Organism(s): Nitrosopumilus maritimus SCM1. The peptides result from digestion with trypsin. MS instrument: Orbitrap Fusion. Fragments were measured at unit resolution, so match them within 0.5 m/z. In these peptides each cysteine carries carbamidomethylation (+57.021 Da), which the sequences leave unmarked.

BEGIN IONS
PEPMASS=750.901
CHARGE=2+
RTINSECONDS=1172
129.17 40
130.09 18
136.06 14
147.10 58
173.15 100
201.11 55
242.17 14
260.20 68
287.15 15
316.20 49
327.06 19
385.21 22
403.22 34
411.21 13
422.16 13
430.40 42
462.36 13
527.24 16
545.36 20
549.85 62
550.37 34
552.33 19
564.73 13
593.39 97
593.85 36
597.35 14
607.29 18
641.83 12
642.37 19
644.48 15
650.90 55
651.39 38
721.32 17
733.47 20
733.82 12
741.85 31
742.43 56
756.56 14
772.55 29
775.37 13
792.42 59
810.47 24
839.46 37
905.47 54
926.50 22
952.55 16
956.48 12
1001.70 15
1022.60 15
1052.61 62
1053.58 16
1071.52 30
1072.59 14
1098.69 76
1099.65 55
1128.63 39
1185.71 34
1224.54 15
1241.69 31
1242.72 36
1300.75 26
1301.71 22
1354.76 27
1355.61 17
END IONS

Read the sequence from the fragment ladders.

In neutral form, the 2+ precursor at m/z 750.901 has a mass of 1499.787 Da.

The y ladder begins at 19.018 (water plus a proton) and is read from the C-terminus:
y1 147.10: +128.08 = K/Q
y2 260.20: +113.10 = L/I
y4 430.40: +170.20 = tentatively A + V, or G + L/I, order unknown
y5 545.36: +114.96 = D
y6 644.48: +99.12 = V
y7 772.55: +128.07 = K/Q
y9 1001.70: +229.15 = tentatively D + N, or K/Q + T, order unknown
y10 1098.69: +96.99 = P
y11 1185.71: +87.02 = S
y12 1300.75: +115.04 = D
Mass difference, last y ion to MH+: 200.04 = tentatively A + E, or L/I + S, or T + V, order unknown

Series: b; read from: N-terminus; start: a proton (1.007):
b2 201.11: +200.10 = tentatively A + E, or L/I + S, or T + V, order unknown
b3 316.20: +115.09 = D
b4 403.22: +87.02 = S
b? 956.48: +553.26 = unidentified residues
b? 1071.52: +115.04 = D
b? 1128.63: +57.11 = G
b? 1241.69: +113.06 = L/I
b? 1354.76: +113.07 = L/I
Between the last b ion and the whole peptide (MH+ - H2O): 128.02 = K/Q

These steps get as far as <gap 200.10>DSP<gap 229.15>(K/Q)VDGLL(K/Q), leaving the gaps open. Read L as L or I.

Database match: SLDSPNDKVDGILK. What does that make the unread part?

200.10 = SL (calculated 200.116)
229.15 = ND (calculated 229.070)
The whole peptide comes to 1499.783 Da, against 1499.787 measured.

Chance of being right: 0.99
Annotation:
129.17 → y1-H2O+
147.10 → y1+
173.15 → a2+
201.11 → b2+
242.17 → y2-H2O+
260.20 → y2+
316.20 → b3+
385.21 → b4-H2O+
403.22 → b4+
430.40 → y4+
545.36 → y5+
549.85 → y10++
593.39 → y11++
597.35 → b6-NH3+
644.48 → y6+
650.90 → y12++
741.85 → precursor-H2O++
772.55 → y7+
839.46 → b8-H2O+
956.48 → b9+
1001.70 → y9+
1071.52 → b10+
1072.59 → b10+ isotope
1098.69 → y10+
1099.65 → y10+ isotope
1128.63 → b11+
1185.71 → y11+
1224.54 → b12-NH3+
1241.69 → b12+
1300.75 → y12+
1301.71 → y12+ isotope
1354.76 → b13+
1355.61 → b13+ isotope